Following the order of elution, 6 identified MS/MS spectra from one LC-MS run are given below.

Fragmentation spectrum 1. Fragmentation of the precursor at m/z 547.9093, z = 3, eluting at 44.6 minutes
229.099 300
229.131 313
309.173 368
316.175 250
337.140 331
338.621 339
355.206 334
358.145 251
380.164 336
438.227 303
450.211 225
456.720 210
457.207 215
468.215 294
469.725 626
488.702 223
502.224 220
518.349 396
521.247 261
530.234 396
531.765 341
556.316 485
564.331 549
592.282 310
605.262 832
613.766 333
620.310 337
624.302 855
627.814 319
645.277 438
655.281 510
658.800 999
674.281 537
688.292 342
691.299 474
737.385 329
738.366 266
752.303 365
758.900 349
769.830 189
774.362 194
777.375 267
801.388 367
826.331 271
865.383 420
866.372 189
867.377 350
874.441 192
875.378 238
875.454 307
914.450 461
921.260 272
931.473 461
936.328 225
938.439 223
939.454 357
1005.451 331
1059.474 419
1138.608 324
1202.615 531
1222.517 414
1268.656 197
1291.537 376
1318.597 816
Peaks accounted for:
y5: 605.262
y6: 752.303
y7: 865.383
y9: 1059.474
y9^2: 530.234
y10: 1222.517
y11^2: 655.281
y3-64: 355.206
y7-64: 801.388
y8-64: 938.439
y11-18: 1291.537
b7-18^2: 380.164
Suggested sequence: NFASYGHLM(+15.99)GEM(+15.99)PR
Reliability: 90%
Calculated mass: 1640.7075 Da
Precursor mass error: -0.9 ppm
Share of listed intensity explained: 21%
Bonds covered: 6 of 13
Species: Escherichia coli

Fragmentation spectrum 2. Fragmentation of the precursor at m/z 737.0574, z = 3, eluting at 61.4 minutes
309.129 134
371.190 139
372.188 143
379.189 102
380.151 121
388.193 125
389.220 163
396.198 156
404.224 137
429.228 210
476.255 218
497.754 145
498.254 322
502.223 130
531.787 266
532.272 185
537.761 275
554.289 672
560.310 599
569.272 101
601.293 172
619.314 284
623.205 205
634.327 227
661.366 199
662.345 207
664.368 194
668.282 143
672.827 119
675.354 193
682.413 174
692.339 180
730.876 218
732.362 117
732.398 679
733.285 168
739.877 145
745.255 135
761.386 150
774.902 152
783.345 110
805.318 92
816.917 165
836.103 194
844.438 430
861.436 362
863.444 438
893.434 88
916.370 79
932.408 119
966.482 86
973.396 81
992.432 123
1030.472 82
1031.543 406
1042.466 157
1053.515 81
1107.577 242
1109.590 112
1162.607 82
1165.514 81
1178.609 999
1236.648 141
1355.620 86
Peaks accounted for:
y3: 404.224
y5: 560.310
y6: 661.366
y7: 732.398
y8: 861.436
y10: 1031.543
b7: 893.434
b8^2: 497.754
b9: 1107.577
b9^2: 554.289
b10: 1178.609
b14^2: 774.902
b6-17: 761.386
b13-17^2: 730.876
b15-17^2: 816.917
int(AGIE): 371.190
Suggested sequence: IIREHEDTLAGIEATGVTQR
Reliability: 90%
Calculated mass: 2208.1499 Da
Precursor mass error: +0.2 ppm
Share of listed intensity explained: 40%
Bonds covered: 9 of 19
Species: Escherichia coli

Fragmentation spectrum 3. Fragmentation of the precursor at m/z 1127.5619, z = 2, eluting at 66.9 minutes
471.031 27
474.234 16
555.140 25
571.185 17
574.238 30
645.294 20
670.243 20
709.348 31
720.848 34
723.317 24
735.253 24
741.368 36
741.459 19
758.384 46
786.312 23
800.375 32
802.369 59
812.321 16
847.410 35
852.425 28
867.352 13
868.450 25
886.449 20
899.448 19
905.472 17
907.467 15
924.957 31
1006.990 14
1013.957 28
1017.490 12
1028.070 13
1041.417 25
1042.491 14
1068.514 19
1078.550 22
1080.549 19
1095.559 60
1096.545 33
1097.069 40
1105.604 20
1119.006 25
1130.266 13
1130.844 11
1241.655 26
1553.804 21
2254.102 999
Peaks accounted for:
y6: 800.375
y7: 899.448
y16^2: 1006.990
b5: 645.294
b6: 758.384
b7: 886.449
y15-17^2: 924.957
b6-17: 741.368
b7-18: 868.450
b13-64: 1553.804
prec-64^2: 1095.559
prec: 2254.102
Suggested sequence: LQM(+15.99)QQLQQNNIVYFDLDK
Reliability: 90%
Calculated mass: 2253.1100 Da
Precursor mass error: -0.3 ppm
Share of listed intensity explained: 63%
Bonds covered: 6 of 17
Species: Escherichia coli

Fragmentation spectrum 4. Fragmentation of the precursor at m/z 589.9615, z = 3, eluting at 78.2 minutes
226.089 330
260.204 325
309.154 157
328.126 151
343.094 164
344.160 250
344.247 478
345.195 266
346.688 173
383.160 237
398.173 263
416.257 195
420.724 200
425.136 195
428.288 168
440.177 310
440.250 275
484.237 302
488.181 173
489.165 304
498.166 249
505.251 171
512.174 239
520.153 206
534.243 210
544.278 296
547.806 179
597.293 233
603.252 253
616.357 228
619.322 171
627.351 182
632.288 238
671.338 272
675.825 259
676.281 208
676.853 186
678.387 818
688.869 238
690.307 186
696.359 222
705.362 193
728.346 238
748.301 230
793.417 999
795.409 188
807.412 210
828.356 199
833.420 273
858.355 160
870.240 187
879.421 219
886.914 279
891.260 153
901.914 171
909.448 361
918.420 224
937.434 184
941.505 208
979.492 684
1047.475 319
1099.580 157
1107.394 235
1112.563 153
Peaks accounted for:
y5: 678.387
y6: 793.417
y7: 979.492
y9^2: 597.293
b6: 690.307
Suggested sequence: IAENFDVWDFRLDK
Reliability: 90%
Calculated mass: 1766.8628 Da
Precursor mass error: -0.1 ppm
Share of listed intensity explained: 18%
Bonds covered: 5 of 13
Species: Escherichia coli

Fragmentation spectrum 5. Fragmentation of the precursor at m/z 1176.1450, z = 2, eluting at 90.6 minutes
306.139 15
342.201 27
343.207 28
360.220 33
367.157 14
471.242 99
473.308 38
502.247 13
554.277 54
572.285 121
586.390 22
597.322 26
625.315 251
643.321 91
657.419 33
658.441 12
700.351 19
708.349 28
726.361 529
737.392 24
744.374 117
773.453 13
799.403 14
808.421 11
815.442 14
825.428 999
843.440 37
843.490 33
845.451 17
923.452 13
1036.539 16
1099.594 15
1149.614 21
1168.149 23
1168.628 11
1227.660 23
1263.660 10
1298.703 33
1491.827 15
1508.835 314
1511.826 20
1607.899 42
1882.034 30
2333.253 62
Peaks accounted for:
y3: 360.220
y4: 473.308
y5: 586.390
y6: 657.419
y8: 843.490
y10: 1099.594
y11: 1227.660
y12: 1298.703
y14: 1508.835
y15: 1607.899
b3: 342.201
b4: 471.242
b5: 572.285
b6: 643.321
b7: 744.374
b8: 843.440
y14-17: 1491.827
b5-18: 554.277
b6-18: 625.315
b7-18: 726.361
b8-18: 825.428
a8: 815.442
Suggested sequence: (+42.01)-SVIETATVPLAQQQADALLNVK
Reliability: 99%
Calculated mass: 2350.2744 Da
Precursor mass error: +0.4 ppm
Share of listed intensity explained: 87%
Bonds covered: 14 of 21
Species: Escherichia coli

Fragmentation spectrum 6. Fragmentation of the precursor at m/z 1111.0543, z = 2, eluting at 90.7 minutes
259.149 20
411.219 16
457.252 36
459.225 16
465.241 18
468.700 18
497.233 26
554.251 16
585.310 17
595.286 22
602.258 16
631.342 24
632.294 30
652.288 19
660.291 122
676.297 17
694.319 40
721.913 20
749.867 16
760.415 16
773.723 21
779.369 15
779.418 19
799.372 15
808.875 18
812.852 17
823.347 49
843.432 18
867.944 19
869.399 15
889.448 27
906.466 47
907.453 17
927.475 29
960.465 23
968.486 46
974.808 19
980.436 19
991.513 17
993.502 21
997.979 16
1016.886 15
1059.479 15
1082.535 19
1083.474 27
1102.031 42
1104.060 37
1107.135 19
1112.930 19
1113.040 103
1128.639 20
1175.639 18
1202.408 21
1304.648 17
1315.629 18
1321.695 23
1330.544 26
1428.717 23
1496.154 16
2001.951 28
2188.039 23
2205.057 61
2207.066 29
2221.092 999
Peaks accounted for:
y4: 457.252
y5: 585.310
y12: 1315.629
y13: 1428.717
b6: 694.319
b8: 906.466
b9: 993.502
b6-18: 676.297
b8-17: 889.448
prec: 2221.092
Suggested sequence: QSPFSFVLSFNPADVQPNAR
Reliability: 90%
Calculated mass: 2220.0964 Da
Precursor mass error: -1.0 ppm
Share of listed intensity explained: 47%
Bonds covered: 6 of 19
Species: Escherichia coli

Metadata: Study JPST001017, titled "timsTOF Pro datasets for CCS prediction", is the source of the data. The sample under study is from Escherichia coli. Recorded for this sample: run type: fraction series; extract: tryptic digest, SCX StageTip fractionation; fraction: SCX fraction 1. The digest was prepared with trypsin. These spectra were measured on timsTOF Pro.